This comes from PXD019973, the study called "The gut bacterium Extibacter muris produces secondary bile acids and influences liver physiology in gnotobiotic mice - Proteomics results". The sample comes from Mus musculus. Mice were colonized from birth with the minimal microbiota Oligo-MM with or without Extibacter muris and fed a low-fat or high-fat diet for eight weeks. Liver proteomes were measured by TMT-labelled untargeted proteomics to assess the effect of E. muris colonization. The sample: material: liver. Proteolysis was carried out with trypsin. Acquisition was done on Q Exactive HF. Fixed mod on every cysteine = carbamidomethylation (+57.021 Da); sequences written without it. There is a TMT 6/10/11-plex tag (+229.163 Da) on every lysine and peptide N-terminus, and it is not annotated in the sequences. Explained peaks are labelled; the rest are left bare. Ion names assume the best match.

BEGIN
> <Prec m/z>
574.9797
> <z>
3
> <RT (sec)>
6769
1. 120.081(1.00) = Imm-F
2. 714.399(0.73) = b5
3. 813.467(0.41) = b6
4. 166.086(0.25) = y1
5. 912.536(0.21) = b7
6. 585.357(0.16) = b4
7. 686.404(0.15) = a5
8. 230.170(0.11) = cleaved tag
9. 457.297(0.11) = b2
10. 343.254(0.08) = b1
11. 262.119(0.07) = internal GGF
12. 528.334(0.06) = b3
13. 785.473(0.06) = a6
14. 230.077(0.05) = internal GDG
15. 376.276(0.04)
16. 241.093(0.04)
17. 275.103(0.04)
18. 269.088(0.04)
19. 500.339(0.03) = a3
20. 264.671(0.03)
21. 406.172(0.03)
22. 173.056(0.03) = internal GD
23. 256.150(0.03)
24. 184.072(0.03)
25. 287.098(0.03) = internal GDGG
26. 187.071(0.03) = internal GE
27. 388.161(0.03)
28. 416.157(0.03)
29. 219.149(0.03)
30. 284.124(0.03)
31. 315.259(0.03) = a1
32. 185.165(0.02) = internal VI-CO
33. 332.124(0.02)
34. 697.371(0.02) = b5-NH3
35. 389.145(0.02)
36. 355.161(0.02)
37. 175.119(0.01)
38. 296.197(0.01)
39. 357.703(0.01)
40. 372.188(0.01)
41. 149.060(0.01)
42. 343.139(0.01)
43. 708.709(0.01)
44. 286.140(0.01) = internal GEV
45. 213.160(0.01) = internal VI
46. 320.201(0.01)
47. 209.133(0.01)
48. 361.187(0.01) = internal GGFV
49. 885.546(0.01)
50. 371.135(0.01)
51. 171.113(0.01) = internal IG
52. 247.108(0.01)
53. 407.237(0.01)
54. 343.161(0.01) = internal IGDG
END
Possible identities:
- LNAGEVVIGDGGFVF - very high, 99%
Modifications: only the fixed ones
Chemical formula: C77[13C]4H124N17[15N]O23
Precursor mass error: -1.1 ppm
Matched intensity: 86%
Backbone bonds with an ion: 8 of 14